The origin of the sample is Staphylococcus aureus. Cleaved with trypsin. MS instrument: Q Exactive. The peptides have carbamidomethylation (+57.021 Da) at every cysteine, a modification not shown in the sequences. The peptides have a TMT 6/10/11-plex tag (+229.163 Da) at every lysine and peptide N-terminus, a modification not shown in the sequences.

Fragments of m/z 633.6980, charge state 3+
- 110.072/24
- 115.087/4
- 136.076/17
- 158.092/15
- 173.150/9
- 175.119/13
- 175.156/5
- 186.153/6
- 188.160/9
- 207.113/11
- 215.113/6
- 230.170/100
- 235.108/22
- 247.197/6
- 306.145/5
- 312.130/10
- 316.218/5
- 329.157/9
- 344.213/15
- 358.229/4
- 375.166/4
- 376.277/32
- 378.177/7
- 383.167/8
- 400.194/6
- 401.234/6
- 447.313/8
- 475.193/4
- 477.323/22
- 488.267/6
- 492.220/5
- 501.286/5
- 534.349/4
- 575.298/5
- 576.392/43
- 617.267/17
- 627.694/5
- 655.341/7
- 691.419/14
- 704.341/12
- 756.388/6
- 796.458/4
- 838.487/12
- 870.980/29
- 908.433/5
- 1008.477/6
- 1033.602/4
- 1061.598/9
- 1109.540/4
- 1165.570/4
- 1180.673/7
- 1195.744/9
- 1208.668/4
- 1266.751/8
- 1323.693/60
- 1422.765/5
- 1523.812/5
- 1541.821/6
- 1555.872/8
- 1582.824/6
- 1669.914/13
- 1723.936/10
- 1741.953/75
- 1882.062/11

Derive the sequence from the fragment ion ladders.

From precursor m/z 633.6980 and charge 3+, the neutral mass comes to 1898.072 Da.

The y series goes from the C-terminus, and its starting value is water plus a proton (19.018):
y1 376.277: +357.259 = K(+229.16)
y2 477.323: +101.046 = T
y3 576.392: +99.069 = V
y4 691.419: +115.027 = D
y5 838.487: +147.068 = F
y6 1195.744: +357.257 = K(+229.16)
y ion 1555.872: +360.128 = unidentified residues
Remaining mass between the last y ion and MH+: 343.21 = N with the terminal +229.16

b ions, from the N-terminus, starting at a proton (1.007):
b1 344.213: +343.206 = N with the terminal +229.16
b2 401.234: +57.021 = G
b3 488.267: +87.033 = S
b4 575.298: +87.031 = S
b5 704.341: +129.043 = E
b6 1061.598: +357.257 = K(+229.16)
b7 1208.668: +147.070 = F
b8 1323.693: +115.025 = D
b9 1422.765: +99.072 = V
b10 1523.812: +101.047 = T
Gap from the last b ion to MH+ - H2O: 357.26 = K(+229.16)

The sequence assigned to this spectrum is NGSSEKFDVTK, and its computed mass is 1898.072 Da.

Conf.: 99%
Peak labels:
* 376.277 = y_1
* 477.323 = y_2
* 576.392 = y_3
* 691.419 = y_4
* 838.487 = y_5
* 1195.744 = y_6
* 1555.872 = y_10
* 344.213 = b_1
* 401.234 = b_2
* 488.267 = b_3
* 575.298 = b_4
* 704.341 = b_5
* 1061.598 = b_6
* 1208.668 = b_7
* 1323.693 = b_8
* 1422.765 = b_9
* 1523.812 = b_10
* 316.218 = a_1
* 1033.602 = a_6
* 1180.673 = a_7
* 627.694 = p-H2O^3
* 230.170 = intact tag